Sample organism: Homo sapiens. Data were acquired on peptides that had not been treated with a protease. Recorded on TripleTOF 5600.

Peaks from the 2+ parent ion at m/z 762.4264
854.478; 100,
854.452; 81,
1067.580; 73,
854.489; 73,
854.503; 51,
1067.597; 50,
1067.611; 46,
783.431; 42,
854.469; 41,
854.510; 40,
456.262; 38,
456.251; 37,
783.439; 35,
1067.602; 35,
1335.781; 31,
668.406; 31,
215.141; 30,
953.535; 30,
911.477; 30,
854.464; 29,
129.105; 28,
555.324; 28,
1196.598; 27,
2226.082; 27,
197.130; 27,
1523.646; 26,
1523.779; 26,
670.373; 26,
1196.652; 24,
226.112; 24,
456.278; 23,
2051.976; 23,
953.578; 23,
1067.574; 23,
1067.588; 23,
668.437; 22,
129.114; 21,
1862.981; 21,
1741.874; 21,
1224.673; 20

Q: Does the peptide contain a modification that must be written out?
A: No, none.

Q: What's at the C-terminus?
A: P, that is, proline.

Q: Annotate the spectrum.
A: y4 456.262 | y5 555.324 | y6 668.406 | y7 783.439 | y8 854.469 | y9 953.535 | y10 1067.588 | y11 1196.652 | b2 215.141 | b6 670.373 | b11 1224.673 | b2-H2O 197.130 | LENV internal 456.251 | imm. R 129.114

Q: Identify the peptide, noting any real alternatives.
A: LTLENVADLVRPSP - 99%

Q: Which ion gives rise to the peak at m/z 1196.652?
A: Peak m/z 1196.652 -> y11: the last 11 residues (ENVADLVRPSP), charge 1+.

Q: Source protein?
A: Tripeptidyl-peptidase 1 (TPP1, O14773), residues 80 to 93.

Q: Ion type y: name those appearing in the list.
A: y4, y5, y6, y7, y8, y9, y10 and y11.

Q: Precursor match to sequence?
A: Since the calculated m/z is 762.4250, the error works out to +1.8 ppm.